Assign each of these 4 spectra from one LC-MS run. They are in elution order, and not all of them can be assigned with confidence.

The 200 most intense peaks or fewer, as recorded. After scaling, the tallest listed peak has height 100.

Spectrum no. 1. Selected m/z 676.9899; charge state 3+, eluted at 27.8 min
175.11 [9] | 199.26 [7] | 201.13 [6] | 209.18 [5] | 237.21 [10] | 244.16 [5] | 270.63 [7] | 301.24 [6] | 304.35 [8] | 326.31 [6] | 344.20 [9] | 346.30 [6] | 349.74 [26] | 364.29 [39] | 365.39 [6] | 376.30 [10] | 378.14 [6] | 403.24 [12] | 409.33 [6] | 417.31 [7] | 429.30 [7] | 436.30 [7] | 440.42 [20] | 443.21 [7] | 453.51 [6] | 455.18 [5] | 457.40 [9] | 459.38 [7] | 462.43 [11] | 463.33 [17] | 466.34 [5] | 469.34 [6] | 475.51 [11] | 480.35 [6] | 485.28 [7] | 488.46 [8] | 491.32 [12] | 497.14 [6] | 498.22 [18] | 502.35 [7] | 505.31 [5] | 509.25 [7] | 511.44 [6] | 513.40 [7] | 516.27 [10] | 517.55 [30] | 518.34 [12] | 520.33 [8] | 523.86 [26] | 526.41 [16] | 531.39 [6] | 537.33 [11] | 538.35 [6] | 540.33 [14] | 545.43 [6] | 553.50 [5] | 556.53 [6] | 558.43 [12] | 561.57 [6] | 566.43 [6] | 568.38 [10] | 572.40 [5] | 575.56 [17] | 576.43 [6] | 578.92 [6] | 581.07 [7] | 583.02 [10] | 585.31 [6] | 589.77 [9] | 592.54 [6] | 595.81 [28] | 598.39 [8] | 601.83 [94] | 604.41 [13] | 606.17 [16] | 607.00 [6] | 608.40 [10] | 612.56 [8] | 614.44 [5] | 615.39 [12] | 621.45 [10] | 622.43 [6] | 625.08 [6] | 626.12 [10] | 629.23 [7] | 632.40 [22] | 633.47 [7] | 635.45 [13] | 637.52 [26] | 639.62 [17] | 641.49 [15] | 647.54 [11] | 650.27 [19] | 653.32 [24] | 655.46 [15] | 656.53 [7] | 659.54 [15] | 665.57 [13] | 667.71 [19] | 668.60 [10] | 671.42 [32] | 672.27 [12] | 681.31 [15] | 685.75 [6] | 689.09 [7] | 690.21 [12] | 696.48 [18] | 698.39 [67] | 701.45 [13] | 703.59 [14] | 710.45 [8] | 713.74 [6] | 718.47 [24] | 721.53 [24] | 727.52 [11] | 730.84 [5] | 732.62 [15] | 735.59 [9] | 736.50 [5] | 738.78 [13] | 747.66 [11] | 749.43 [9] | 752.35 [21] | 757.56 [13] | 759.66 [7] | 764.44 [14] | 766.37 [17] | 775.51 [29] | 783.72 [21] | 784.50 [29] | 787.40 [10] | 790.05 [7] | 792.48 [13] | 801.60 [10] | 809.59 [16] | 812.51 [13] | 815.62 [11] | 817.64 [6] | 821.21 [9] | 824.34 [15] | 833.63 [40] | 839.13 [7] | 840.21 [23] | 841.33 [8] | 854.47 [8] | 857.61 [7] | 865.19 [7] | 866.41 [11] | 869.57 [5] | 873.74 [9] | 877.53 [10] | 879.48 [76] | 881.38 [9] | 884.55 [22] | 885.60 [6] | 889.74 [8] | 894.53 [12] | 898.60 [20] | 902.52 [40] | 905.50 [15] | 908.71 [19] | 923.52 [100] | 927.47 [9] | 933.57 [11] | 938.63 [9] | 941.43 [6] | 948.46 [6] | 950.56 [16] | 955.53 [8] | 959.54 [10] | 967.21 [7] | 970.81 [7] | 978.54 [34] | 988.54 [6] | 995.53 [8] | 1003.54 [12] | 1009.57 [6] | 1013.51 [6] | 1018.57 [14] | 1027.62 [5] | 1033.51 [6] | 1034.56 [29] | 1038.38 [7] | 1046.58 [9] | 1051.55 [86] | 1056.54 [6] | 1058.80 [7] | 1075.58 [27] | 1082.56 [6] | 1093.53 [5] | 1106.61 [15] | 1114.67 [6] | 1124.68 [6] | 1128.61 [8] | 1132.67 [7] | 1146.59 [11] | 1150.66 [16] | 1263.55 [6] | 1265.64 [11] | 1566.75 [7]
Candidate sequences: none found

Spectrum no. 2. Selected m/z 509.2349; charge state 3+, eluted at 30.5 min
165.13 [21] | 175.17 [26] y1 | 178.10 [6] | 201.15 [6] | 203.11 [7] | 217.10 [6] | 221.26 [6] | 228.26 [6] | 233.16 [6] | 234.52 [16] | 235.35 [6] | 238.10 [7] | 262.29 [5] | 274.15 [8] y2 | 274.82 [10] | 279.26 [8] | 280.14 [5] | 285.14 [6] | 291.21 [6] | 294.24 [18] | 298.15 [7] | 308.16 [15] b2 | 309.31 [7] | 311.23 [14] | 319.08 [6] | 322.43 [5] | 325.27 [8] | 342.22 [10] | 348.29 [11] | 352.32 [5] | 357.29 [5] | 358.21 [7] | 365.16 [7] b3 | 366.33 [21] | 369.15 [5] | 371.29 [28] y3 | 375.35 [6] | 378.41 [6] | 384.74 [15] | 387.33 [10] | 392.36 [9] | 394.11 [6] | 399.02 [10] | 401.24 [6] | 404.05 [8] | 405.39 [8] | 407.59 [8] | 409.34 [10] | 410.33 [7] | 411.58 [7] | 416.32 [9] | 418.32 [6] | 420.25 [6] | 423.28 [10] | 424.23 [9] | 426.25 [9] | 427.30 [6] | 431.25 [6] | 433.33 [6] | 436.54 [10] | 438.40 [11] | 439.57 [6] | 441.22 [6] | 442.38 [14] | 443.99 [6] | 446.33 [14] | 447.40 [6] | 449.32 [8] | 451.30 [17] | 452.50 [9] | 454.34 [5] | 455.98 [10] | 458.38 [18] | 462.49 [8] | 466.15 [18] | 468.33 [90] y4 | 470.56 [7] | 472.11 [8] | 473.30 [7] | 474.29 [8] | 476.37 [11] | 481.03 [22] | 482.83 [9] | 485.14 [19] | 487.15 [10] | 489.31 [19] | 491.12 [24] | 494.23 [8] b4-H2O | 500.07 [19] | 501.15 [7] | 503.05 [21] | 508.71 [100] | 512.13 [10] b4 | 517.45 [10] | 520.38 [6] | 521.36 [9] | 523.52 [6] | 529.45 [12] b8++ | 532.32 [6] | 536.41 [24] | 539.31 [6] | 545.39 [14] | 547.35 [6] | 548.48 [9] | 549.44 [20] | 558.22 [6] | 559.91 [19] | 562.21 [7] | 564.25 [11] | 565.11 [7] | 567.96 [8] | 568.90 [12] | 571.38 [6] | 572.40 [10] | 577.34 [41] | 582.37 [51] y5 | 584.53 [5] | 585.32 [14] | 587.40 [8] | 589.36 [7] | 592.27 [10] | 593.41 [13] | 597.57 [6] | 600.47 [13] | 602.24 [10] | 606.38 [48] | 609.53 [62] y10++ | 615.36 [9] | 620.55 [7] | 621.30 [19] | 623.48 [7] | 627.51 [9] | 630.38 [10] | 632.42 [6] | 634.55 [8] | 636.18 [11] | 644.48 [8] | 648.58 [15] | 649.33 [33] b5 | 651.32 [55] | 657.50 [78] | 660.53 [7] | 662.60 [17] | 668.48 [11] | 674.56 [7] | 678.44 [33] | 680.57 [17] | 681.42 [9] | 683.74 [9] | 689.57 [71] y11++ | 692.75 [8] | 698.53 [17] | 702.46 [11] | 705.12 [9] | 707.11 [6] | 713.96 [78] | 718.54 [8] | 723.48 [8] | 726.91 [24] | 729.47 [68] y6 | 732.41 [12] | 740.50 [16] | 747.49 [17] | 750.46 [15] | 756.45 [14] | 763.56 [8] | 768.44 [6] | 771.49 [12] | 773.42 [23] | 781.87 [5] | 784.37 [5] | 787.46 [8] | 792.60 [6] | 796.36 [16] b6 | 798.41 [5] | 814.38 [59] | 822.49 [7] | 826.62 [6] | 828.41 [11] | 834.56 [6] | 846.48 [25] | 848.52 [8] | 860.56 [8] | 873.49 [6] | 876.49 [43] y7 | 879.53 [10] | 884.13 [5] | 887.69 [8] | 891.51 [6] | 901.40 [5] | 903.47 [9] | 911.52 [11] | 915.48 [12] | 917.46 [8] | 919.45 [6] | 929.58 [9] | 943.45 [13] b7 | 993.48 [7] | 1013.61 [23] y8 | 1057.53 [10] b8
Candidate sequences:
  FC[Carbamidomethyl]GM[Oxidation]HFFNPPVR picked at isotope +1 | 0.99
Formula: C70H97N19O16S2
Explained intensity: 21%
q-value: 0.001
Order not shown by the fragments: none

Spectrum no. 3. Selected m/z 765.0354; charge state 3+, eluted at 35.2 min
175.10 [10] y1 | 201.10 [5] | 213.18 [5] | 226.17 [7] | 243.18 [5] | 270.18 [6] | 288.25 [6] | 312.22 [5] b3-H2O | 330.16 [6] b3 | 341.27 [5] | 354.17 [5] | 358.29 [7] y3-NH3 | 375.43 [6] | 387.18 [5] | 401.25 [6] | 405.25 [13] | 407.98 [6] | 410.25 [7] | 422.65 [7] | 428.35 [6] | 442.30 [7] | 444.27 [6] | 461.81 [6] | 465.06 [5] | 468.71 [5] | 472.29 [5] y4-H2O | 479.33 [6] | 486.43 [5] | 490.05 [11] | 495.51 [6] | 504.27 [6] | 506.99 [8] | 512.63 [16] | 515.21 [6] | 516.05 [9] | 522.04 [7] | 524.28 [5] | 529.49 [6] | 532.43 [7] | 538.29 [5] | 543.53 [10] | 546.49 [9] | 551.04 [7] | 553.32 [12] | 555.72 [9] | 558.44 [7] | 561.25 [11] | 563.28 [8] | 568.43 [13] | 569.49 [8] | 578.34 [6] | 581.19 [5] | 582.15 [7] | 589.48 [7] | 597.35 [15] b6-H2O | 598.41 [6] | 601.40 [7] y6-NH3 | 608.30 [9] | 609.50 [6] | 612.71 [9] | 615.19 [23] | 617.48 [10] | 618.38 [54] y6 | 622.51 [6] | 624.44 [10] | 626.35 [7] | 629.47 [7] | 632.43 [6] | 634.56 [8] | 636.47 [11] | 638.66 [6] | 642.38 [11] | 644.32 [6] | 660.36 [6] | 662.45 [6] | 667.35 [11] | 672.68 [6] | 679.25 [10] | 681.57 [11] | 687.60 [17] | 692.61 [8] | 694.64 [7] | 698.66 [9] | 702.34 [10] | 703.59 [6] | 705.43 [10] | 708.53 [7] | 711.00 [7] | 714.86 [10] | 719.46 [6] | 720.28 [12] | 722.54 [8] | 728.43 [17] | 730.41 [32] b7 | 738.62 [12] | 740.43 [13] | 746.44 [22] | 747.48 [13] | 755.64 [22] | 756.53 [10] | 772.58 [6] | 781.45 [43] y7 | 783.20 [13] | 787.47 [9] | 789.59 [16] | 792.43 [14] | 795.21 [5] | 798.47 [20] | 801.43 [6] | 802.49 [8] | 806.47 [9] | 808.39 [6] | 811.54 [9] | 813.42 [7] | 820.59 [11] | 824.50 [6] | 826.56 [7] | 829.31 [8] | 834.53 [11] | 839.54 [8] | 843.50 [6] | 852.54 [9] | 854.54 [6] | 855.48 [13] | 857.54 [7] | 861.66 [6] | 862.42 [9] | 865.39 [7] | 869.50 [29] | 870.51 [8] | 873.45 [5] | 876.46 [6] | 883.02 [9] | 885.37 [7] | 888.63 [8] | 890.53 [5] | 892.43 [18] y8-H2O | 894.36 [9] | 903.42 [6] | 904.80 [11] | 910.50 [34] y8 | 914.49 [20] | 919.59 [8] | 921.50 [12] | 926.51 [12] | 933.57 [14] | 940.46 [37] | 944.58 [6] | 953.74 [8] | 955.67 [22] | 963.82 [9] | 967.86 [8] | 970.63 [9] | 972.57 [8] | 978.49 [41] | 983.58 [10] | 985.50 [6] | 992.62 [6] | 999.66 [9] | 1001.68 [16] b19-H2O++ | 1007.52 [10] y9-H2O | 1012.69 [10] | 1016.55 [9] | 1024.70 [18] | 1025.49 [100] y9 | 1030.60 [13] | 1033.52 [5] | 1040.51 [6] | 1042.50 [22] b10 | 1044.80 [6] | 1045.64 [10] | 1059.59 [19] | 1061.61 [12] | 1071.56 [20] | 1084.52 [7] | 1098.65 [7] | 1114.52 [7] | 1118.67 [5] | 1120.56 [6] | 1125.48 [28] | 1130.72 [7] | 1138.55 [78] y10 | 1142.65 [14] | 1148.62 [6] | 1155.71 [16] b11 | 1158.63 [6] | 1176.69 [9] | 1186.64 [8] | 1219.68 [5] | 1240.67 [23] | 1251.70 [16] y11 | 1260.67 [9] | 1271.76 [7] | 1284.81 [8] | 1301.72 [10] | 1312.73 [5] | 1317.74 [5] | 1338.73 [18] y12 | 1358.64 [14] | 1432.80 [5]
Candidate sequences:
  SKNN[Deamidated]GIDPQSIIDEYGADTVR | 0.80
  SKN[Deamidated]NGIDPQSIIDEYGADTVR | 0.15
Too few site-determining ions to place the modification firmly.

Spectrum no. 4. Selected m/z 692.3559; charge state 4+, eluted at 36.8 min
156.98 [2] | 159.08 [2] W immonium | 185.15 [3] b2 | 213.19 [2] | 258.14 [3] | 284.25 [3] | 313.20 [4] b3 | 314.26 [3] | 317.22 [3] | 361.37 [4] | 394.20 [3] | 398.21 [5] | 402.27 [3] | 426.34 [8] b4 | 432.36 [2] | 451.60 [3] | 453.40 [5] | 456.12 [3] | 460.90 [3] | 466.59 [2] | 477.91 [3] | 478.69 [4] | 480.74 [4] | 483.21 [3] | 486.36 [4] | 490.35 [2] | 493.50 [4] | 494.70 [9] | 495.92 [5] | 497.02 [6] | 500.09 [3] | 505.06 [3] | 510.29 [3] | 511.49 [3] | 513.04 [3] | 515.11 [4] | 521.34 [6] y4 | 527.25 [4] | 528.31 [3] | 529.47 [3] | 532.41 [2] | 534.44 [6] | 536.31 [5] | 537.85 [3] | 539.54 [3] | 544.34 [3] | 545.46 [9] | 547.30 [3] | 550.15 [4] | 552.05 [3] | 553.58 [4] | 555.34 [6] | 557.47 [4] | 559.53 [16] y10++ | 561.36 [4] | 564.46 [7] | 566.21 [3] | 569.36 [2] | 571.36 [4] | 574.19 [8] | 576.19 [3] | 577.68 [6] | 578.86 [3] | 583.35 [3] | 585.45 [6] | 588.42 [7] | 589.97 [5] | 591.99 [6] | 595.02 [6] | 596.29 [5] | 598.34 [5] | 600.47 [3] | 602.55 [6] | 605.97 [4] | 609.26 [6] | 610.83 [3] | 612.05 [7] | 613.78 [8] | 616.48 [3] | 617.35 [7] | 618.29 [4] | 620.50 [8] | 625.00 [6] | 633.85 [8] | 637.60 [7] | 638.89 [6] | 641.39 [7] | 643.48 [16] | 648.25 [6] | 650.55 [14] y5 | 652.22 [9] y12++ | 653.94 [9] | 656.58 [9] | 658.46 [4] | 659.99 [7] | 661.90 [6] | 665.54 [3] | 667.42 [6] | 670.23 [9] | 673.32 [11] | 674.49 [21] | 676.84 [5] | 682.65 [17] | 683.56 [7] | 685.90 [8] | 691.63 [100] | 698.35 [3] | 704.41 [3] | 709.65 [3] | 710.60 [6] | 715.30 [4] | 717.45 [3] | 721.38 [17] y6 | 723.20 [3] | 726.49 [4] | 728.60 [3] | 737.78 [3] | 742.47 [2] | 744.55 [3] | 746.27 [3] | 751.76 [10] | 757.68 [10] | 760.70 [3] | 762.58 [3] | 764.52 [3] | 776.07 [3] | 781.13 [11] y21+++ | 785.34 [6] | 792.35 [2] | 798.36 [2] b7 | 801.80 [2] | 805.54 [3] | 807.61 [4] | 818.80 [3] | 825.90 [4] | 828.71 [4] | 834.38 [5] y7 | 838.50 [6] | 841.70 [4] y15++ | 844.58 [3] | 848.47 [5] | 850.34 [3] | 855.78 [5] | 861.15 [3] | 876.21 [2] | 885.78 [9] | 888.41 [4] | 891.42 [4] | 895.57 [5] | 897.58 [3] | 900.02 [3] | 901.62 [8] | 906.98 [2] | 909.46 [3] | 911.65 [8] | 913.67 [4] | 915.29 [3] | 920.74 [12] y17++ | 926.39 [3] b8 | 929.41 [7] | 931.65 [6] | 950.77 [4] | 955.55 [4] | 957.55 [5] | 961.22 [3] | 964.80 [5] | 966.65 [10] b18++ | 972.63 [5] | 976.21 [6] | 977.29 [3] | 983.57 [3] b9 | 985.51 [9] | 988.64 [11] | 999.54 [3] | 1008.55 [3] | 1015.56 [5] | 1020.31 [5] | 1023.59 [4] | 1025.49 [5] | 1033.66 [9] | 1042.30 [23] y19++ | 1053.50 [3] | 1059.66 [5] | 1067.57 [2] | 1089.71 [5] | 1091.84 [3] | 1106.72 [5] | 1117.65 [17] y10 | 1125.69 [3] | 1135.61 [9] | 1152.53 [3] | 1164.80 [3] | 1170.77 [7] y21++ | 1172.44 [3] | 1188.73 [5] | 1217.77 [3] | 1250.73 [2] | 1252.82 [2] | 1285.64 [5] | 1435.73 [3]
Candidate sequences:
  SPQIAWDQGTQIHSVPDAIAEAM[Oxidation]KR picked at isotope +1 | 0.80
  SPQIAWDQGTQ[Deamidated]IHSVPDAIAEAM[Oxidation]KR | 0.05
Deamidation and a 13C precursor both add about 1 Da.

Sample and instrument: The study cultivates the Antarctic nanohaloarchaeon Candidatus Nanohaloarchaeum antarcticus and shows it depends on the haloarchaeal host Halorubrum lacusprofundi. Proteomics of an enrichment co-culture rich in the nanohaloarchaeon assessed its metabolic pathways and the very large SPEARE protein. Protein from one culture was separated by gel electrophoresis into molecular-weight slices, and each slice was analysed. Recorded for this sample: run type: fraction series; organism: Candidatus Nanohaloarchaeum antarcticus with Halorubrum lacusprofundi (enrichment co-culture); material: cells (whole cell protein extract); extract: SDS-PAGE gel slice, in-gel trypsin digest; fraction: gel slice 95-175 kDa. Digestion of the proteins employed trypsin. Instrument = Orbitrap Fusion Lumos. Fragment m/z values are accurate only to about 0.5.